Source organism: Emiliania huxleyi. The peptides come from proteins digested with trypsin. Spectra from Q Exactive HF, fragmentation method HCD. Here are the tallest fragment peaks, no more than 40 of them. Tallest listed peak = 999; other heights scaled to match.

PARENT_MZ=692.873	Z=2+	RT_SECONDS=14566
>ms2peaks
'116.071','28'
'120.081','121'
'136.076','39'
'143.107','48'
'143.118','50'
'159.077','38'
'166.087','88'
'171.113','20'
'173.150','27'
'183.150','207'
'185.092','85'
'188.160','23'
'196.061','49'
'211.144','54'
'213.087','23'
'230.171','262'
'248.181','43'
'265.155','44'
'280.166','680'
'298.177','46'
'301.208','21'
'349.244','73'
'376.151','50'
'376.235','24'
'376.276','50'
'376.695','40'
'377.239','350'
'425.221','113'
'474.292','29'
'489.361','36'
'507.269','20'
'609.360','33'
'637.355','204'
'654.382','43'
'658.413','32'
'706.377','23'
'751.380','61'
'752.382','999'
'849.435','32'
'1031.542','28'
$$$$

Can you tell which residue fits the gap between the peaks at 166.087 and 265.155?
With a residue mass of 99.068, valine (V) matches the gap of 99.068.

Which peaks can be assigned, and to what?
120.081 [immonium F], 136.076 [immonium Y], 143.118 [internal-AV-CO], 159.077 [internal-SA], 166.087 [y_1], 171.113 [internal-AV], 183.150 [internal-PL-CO], 185.092 [internal-DP-CO], 211.144 [internal-PL], 213.087 [internal-DP], 230.171 [whole tag], 265.155 [y_2], 280.166 [internal-PLS-H2O], 298.177 [internal-PLS], 349.244 [a_1], 376.151 [internal-PYD], 377.239 [b_1], 474.292 [b_2], 609.360 [a_3], 637.355 [b_3], 752.382 [b_4], 849.435 [b_5], 1031.542 [b_7-H2O]

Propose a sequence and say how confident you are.
(tmt)-FPYDPLSAVF
Estimated confidence: 99%

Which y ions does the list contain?
y1 and y2.

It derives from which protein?
Uncharacterized protein (EMIHUDRAFT_79680, R1EMF6), residues 351 to 360 (other genes whose proteins hold it: 1).

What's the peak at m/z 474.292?
The signal at m/z 474.292 is annotated b_2: the first 2 residues (FP), charge 1+.